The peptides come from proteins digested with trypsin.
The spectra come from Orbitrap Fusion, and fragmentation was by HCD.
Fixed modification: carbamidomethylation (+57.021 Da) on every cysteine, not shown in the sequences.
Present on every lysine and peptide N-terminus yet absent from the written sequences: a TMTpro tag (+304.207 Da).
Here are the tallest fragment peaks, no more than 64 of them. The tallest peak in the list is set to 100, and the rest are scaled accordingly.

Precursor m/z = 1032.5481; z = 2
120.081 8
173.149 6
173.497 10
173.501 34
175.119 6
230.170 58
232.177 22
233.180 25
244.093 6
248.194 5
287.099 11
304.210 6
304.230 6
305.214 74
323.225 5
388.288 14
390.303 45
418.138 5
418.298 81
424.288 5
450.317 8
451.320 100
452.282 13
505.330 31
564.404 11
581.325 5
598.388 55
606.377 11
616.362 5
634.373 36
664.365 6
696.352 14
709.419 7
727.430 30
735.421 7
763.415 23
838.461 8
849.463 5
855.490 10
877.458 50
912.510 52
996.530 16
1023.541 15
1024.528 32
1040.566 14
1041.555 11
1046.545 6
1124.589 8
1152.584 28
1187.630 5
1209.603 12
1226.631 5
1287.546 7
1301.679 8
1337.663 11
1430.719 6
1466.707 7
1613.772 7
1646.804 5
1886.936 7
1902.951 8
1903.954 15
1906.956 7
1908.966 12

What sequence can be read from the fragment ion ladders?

Precursor neutral mass is 2063.082 Da (m/z 1032.5481, charge state 2+).

In the y series, reading runs from the C-terminus and begins at water plus a proton (19.018):
y1 451.320: +432.302 = K(+304.21)
y2 598.388: +147.068 = F
y3 727.430: +129.042 = E
y4 855.490: +128.060 = Q
y5 912.510: +57.020 = G
y6 1040.566: +128.056 = Q
y7 1187.630: +147.064 = F
y8 1301.679: +114.049 = N
y9 1430.719: +129.040 = E
y11 1646.804: +216.085 = maybe D + T, or E + S; order not shown
From the end of the y ladder to the whole peptide (MH+): 417.28 = L/I with the terminal +304.21

b ions in order from the N-terminus, measured from a proton (1.007):
b1 418.298: +417.291 = L/I with the terminal +304.21
b2 505.330: +87.032 = S
b3 634.373: +129.043 = E
b4 763.415: +129.042 = E
b5 877.458: +114.043 = N
b6 1024.528: +147.070 = F
b7 1152.584: +128.056 = Q
b8 1209.603: +57.019 = G
b9 1337.663: +128.060 = Q
b10 1466.707: +129.044 = E
b11 1613.772: +147.065 = F
From the last b ion to the whole peptide (MH+, less water): 432.31 = K(+304.21)

The matching sequence is LSEENFQGQEFK, which has a calculated mass of 2063.082 Da. The ladders do not distinguish L from I.

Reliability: very strong, 99%
Peak identities: 451.32 is y1, 598.39 is y2, 727.43 is y3, 855.49 is y4, 912.51 is y5, 1040.57 is y6, 1187.63 is y7, 1301.68 is y8, 1430.72 is y9, 1646.80 is y11, 418.30 is b1, 505.33 is b2, 634.37 is b3, 763.42 is b4, 877.46 is b5, 1024.53 is b6, 1152.58 is b7, 1209.60 is b8, 1337.66 is b9, 1466.71 is b10, 1613.77 is b11, 709.42 is y3-H2O, 838.46 is y4-NH3, 616.36 is b3-H2O, 390.30 is a1, 606.38 is a3, 735.42 is a4, 849.46 is a5, 996.53 is a6, 1124.59 is a7, 1023.54 is parent-H2O++, 244.09 is internal EN, 120.08 is F immonium, 305.21 is whole tag